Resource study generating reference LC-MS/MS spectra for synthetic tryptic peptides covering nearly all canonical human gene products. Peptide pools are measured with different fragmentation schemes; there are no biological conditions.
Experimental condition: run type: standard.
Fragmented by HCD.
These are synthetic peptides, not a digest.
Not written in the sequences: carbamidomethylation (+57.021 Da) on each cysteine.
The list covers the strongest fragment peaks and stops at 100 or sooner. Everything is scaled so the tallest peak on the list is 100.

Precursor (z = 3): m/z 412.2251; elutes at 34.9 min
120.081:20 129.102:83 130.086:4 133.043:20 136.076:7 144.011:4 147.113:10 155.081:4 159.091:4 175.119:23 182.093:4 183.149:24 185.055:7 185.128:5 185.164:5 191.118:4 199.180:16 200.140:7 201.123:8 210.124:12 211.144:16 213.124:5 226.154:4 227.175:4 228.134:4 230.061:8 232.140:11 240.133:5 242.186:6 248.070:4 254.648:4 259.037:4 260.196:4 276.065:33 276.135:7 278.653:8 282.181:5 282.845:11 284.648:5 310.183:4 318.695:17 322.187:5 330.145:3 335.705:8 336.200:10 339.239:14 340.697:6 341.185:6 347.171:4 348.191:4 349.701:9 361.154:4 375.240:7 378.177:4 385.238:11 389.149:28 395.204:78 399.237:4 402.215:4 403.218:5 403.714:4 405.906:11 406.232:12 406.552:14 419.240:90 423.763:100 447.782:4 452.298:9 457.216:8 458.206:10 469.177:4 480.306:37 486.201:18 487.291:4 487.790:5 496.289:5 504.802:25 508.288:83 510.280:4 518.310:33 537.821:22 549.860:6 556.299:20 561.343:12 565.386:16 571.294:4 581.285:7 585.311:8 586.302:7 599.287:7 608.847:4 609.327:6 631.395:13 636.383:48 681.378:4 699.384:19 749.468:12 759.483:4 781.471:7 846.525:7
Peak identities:
| m/z | ion |
|---|---|
| 175.119 | y1 |
| 232.140 | y2 |
| 395.204 | y3 |
| 508.288 | y4 |
| 254.648 | y4(2+) |
| 636.383 | y5 |
| 318.695 | y5(2+) |
| 749.468 | y6 |
| 375.240 | y6(2+) |
| 846.525 | y7 |
| 423.763 | y7(2+) |
| 282.845 | y7(3+) |
| 480.306 | y8(2+) |
| 537.821 | y9(2+) |
| 276.065 | b2 |
| 389.149 | b3 |
| 486.201 | b4 |
| 599.287 | b5 |
| 378.177 | y3-NH3 |
| 310.183 | y5-NH3(2+) |
| 133.043 | a1 |
| 248.070 | a2 |
| 361.154 | a3 |
| 458.206 | a4 |
| 571.294 | a5 |
| 406.552 | p-NH3(3+) |
| 183.149 | int. LP-CO |
| 211.144 | int. LP |
| 242.186 | int. IK |
| 339.239 | int. PIK |
| 136.076 | immonium Y |
What it could be:
#1 CDLPIKIYGR - 99%
PTMs: only the fixed ones
Chemical formula: C55H91N15O15S
Calculated monoisotopic mass: 1233.6540 Da
Explained intensity: 50%
Measured neutral mass: 1233.653 Da
Residues the ladder does not order: none